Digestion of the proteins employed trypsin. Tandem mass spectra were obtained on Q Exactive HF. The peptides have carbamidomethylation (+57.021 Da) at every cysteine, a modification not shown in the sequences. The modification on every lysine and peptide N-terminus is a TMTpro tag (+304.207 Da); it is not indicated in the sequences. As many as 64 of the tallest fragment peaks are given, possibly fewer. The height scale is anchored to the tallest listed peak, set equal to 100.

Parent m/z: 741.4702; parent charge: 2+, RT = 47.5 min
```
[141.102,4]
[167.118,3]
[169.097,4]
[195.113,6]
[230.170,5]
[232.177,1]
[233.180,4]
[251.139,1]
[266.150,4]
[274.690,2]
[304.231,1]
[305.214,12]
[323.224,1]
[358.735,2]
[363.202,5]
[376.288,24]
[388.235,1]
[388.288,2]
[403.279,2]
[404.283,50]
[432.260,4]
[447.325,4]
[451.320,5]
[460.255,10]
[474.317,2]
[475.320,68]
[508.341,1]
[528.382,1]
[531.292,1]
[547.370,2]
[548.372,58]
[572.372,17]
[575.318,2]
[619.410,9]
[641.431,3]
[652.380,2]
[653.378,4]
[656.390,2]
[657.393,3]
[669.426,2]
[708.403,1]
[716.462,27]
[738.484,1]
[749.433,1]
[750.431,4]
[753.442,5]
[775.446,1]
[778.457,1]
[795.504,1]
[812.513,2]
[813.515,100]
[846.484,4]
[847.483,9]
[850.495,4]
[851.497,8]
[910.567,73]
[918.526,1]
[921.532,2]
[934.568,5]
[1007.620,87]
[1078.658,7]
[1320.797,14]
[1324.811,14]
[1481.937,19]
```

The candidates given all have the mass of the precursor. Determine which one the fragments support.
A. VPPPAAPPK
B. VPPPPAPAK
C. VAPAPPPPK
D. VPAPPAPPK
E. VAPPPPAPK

Option E. b and y ion matches: 7 for A, 4 for B, 9 for C, 11 for D and 14 for E.

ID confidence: confident, 99%
Fragment ions: 141.102 -> internal-AP-CO; 167.118 -> internal-PP-CO; 169.097 -> internal-AP; 195.113 -> internal-PP; 266.150 -> internal-APP; 305.214 -> tag ion; 358.735 -> y4++; 363.202 -> internal-APPP; 376.288 -> a1+; 404.283 -> b1+; 447.325 -> a2+; 451.320 -> y1+; 460.255 -> internal-PPPPA; 475.320 -> b2+; 548.372 -> y2+; 572.372 -> b3+; 619.410 -> y3+; 641.431 -> a4+; 669.426 -> b4+; 716.462 -> y4+; 813.515 -> y5+; 910.567 -> y6+; 934.568 -> b7+; 1007.620 -> y7+; 1078.658 -> y8+; 1481.937 -> prec+